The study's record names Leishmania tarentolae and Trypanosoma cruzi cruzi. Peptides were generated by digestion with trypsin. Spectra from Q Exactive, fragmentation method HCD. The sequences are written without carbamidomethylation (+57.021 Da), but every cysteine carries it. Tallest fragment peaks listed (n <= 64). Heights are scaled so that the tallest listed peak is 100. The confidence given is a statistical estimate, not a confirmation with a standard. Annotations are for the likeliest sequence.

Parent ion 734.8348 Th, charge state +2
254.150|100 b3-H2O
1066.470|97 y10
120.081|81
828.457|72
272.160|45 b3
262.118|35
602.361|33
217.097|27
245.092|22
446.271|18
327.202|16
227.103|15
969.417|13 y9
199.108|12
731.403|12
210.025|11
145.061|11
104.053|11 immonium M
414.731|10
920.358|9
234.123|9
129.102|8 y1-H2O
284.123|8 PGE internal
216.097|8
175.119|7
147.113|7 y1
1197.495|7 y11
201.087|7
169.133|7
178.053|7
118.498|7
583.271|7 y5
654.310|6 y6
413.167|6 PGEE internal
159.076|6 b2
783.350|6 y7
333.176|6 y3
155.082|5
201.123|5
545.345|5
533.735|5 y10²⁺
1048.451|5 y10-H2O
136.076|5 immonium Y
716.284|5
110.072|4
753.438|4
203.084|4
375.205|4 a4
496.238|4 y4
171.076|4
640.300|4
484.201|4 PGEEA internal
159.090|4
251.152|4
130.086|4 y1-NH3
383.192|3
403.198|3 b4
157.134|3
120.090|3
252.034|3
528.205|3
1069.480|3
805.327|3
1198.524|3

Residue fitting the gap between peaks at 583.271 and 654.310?
The separation is 71.039, consistent with alanine (A) at residue mass 71.037.

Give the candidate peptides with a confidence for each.
ASLMPGEEASYADK, probability 99%